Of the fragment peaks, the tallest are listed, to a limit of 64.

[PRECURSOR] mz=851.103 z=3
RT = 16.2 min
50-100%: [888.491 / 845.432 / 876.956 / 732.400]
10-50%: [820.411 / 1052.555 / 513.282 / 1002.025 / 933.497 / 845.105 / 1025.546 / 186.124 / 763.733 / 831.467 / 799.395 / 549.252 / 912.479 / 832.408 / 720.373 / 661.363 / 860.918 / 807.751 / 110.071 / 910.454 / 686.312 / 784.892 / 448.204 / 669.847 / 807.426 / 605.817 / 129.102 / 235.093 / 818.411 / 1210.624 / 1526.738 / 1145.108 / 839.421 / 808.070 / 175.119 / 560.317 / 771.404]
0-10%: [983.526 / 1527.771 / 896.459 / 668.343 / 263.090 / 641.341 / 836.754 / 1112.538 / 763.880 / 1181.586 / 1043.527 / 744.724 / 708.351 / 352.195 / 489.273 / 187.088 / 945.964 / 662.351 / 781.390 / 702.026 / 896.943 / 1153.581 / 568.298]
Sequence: MMGKTHLIAETGAGQHGVATATAAAR 0.99
PTMs: none
Intensity explained: 84%
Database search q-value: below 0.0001
Residues whose order the peaks leave open: G3-K4, G14-Q15, T22-A24
Peak annotations: 888.491 [y10]; 845.432 [p-NH3^3]; 876.956 [y19^2]; 732.400 [y8]; 820.411 [y18^2]; 1052.555 [y22^2]; 513.282 [y11^2]; 1002.025 [y21^2]; 933.497 [y20^2]; 845.105 [p-H2O^3]; 1025.546 [y11]; 186.124 [int GK]; 831.467 [y9]; 799.395 [b7]; 549.252 [b5]; 912.479 [b8]; 832.408 [b16^2]; 720.373 [y16^2]; 661.363 [y7]; 860.918 [b17^2]; 110.071 [imm(H)]; 910.454 [b18^2]; 686.312 [b6]; 784.892 [y17^2]; 448.204 [b4]; 669.847 [y15^2]; 807.426 [y25^3]; 605.817 [y13^2]; 235.093 [a2]; 1210.624 [y13]; 1526.738 [b15]; 1145.108 [y24^2]; 175.119 [y1]; 560.317 [y6]; 771.404 [a7]; 983.526 [b9]; 263.090 [b2]; 641.341 [y14^2]; 763.880 [b15^2]; 489.273 [y5]; 945.964 [b19^2]; 781.390 [b7-H2O]; 1153.581 [b24^2]; 568.298 [y12-H2O^2]

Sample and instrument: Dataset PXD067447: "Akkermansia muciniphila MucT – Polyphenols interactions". Sample: Akkermansia muciniphila ATCC BAA-835. Experimental condition: strain: MucT (ATCC BAA-835); material: cells; medium: basal medium; treatment: vehicle control; time: 12 h. Digestion of the proteins employed trypsin. Measured on Orbitrap Exploris 480 (HCD).